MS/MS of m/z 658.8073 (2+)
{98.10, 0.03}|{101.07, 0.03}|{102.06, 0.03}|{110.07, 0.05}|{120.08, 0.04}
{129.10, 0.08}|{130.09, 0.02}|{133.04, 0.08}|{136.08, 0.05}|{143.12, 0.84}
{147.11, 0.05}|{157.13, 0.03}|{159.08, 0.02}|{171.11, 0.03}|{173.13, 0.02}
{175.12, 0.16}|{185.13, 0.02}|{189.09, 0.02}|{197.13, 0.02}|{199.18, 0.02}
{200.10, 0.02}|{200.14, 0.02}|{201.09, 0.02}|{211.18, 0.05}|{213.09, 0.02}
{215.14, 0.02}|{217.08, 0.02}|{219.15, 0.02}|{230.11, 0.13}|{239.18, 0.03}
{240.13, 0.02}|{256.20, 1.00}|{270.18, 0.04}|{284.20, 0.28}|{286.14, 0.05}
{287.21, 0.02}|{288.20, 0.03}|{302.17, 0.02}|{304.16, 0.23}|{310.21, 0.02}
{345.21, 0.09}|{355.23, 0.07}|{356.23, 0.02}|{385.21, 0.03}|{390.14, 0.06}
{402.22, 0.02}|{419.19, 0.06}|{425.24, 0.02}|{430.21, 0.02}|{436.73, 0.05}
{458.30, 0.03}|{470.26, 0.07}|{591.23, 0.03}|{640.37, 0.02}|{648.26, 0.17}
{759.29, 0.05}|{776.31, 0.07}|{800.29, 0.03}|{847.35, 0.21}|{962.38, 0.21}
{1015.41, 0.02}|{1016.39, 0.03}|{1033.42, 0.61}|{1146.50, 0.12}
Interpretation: [Carbamidomethyl]-LLADAQGGDDER
ID confidence: favoured
Other contenders: none in contention
Observed mass: 1315.600 Da
Ion assignments:
* 175.12 = y1
* 304.16 = y2
* 419.19 = y3
* 591.23 = y5
* 648.26 = y6
* 776.31 = y7
* 847.35 = y8
* 962.38 = y9
* 1033.42 = y10
* 1146.50 = y11
* 171.11 = b1
* 284.20 = b2
* 355.23 = b3
* 470.26 = b4
* 759.29 = y7-NH3
* 1015.41 = y10-H2O
* 1016.39 = y10-NH3
* 143.12 = a1
* 256.20 = a2
* 157.13 = internal LA-CO
* 185.13 = internal LA
* 200.10 = internal AQ
* 101.07 = Q immonium
* 102.06 = E immonium

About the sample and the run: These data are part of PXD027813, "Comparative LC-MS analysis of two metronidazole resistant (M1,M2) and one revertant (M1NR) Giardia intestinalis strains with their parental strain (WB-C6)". The sample is from Giardia lamblia ATCC 50803. Conditions of this sample: material: trophozoite cells; medium: TYI-S-33; strain: WB-C6; genotype: parental, metronidazole sensitive. Protein cleavage by trypsin. Instrument: Q Exactive Plus; fragmentation: HCD.